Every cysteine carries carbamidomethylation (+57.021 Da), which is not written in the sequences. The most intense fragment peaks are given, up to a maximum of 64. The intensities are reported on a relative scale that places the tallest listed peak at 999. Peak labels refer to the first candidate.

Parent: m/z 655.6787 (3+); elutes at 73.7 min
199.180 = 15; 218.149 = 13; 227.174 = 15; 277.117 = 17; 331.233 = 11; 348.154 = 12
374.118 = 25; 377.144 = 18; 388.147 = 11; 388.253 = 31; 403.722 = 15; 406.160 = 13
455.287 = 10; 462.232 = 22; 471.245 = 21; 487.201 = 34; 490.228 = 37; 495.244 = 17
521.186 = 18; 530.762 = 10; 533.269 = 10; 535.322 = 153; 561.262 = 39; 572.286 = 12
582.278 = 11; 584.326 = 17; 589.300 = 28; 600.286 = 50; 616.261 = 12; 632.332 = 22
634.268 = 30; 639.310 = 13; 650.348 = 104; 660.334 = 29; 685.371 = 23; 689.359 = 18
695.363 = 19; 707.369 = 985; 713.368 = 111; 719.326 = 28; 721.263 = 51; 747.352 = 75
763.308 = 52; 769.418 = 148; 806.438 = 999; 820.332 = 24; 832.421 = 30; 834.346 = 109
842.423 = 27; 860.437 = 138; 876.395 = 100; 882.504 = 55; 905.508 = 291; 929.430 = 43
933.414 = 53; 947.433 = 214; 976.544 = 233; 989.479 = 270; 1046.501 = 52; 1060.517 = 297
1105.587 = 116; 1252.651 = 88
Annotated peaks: 218.149 y2, 331.233 y3, 388.253 y4, 535.322 y5, 650.348 y6, 707.369 y7, 806.438 y8, 403.722 y8(2+), 905.508 y9, 976.544 y10, 1105.587 y11, 1252.651 y12, 227.174 b2, 455.287 b4, 584.326 b5, 713.368 b6, 860.437 b7, 989.479 b8, 1060.517 b9, 632.332 y6-H2O, 689.359 y7-H2O, 747.352 y14-NH3(2+), 695.363 b6-H2O, 842.423 b7-H2O, 199.180 a2, 685.371 a6, 277.117 int EF, 348.154 int FEA, 374.118 int DEE, 377.144 int GDFG, 388.147 int EEF-H2O, 406.160 int EEF, 471.245 int LLDE, 487.201 int LDEE, 521.186 int DEEF
Proposed peptides:
#1 ILLDEEFEAVVGDFGLAK	near certain
Chemical formula: C91H141N19O29 | Calculated monoisotopic mass: 1964.0143 Da | Mass error: +0.0 ppm | Share of listed intensity explained: 77%

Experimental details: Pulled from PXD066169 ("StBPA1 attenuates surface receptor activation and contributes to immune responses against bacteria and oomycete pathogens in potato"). The sample under study is from Solanum tuberosum. Sample conditions: material: recombinant protein (GST-StBPA) in vitro kinase reaction; treatment: MBP-StBAK1 kinase domain. Proteins were subjected to digestion with trypsin. Mass spectrometer used: Q Exactive.